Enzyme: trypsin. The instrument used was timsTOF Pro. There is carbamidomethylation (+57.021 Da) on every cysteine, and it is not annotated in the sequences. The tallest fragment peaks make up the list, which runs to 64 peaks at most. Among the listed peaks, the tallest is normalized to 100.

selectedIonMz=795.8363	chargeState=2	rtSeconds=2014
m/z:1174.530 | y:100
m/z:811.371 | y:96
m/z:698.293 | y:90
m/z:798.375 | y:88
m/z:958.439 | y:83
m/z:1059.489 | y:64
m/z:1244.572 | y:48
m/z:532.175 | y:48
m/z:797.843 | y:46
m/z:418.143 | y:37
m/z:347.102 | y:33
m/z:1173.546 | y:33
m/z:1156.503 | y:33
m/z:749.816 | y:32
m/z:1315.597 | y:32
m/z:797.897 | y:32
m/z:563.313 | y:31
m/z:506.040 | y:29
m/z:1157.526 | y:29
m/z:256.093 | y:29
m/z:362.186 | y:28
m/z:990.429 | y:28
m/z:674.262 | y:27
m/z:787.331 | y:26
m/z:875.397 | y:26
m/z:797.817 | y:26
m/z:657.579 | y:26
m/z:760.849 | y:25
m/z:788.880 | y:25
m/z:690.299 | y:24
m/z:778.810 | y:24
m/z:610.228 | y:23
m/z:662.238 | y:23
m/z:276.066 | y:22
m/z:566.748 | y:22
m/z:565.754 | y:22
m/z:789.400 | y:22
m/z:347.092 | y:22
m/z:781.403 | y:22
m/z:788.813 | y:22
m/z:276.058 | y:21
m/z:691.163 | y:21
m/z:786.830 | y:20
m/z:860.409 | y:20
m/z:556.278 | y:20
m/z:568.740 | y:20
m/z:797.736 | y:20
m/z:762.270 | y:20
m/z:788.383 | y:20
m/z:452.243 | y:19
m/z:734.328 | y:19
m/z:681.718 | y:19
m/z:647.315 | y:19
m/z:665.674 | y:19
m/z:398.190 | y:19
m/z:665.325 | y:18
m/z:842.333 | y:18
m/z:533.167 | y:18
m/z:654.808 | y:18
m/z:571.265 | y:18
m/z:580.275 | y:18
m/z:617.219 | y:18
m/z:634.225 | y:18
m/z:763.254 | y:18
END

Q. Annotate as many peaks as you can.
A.
- 811.371: y7
- 698.293: y6
- 958.439: y8
- 1059.489: y9
- 1244.572: y11
- 532.175: b5
- 418.143: b4
- 347.102: b3
- 1173.546: y10
- 1156.503: y10-17
- 1315.597: y12
- 787.331: prec-17^2
- 276.066: b2
- 786.830: prec-18^2
- 762.270: b7-18
- 763.254: b7-17

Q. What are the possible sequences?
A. DCAANTFIEDSGYK [99%]